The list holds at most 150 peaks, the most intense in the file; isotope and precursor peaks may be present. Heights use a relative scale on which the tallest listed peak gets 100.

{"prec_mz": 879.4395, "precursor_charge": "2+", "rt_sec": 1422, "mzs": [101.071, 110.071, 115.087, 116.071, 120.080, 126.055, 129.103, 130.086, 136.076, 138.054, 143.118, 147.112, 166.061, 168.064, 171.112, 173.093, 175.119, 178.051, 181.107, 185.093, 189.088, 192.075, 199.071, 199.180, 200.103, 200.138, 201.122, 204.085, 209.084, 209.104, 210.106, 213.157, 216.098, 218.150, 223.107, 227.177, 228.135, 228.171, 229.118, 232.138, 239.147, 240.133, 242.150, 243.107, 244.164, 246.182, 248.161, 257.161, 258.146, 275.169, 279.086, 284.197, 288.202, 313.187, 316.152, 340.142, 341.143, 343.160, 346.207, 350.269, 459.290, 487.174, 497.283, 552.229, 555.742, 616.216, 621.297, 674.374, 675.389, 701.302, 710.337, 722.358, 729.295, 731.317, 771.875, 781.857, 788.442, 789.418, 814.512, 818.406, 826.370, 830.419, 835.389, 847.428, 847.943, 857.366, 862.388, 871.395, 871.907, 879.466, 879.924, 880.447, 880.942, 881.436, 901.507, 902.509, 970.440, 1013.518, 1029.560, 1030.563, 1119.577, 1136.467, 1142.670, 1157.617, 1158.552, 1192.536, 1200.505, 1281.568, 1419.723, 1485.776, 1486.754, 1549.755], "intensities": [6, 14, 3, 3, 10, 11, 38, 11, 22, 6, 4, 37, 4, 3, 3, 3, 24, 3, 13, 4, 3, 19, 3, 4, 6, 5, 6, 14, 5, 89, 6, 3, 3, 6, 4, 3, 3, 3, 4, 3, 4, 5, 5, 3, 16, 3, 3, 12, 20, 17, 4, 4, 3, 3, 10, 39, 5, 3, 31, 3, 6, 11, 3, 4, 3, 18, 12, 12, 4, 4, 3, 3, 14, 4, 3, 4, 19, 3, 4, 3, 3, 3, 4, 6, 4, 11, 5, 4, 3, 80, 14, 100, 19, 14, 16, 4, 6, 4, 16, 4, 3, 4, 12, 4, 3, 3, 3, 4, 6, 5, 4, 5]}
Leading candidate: AHMM(+15.99)EIQINGGTIAQK
Match confidence: firm
Modifications: oxidation on M4
Monoisotopic mass: 1756.8600 Da
Matched intensity: 45%
Backbone bonds with an ion: 12 of 15
Order taken from the database: A1-H2, G10-T12
Peak identities: 147.112 [y1], 275.169 [y2], 346.207 [y3], 459.290 [y4], 674.374 [y7], 901.507 [y9], 1029.560 [y10], 1549.755 [y14], 209.104 [b2], 340.142 [b3], 487.174 [b4], 616.216 [b5], 729.295 [b6], 857.366 [b7], 970.440 [b8], 129.103 [y1-H2O], 130.086 [y1-NH3], 257.161 [y2-H2O], 258.146 [y2-NH3], 835.389 [y15-NH3²⁺], 1281.568 [b12-H2O], 181.107 [a2], 701.302 [a6], 847.428 [precursor-CH4SO²⁺], 200.103 [int AQ], 200.138 [int IN-CO], 216.098 [int GGT], 228.135 [int IN], 242.150 [int IQ], 313.187 [int IAQ], 101.071 [Imm-Q], 110.071 [Imm-H], 210.106 [b2+i], 341.143 [b3+i], 902.509 [y9+i], 1030.563 [y10+i]

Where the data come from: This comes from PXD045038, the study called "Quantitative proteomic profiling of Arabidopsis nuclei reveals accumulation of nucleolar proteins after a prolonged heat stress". Organism: Arabidopsis thaliana. The sample: strain: Col-0; material: seedling nuclei; time: 15-day-old seedlings; medium: MS medium with 1% sucrose; extract: nuclear protein extract. The digest was prepared with trypsin. Analysis was carried out on Q Exactive Plus.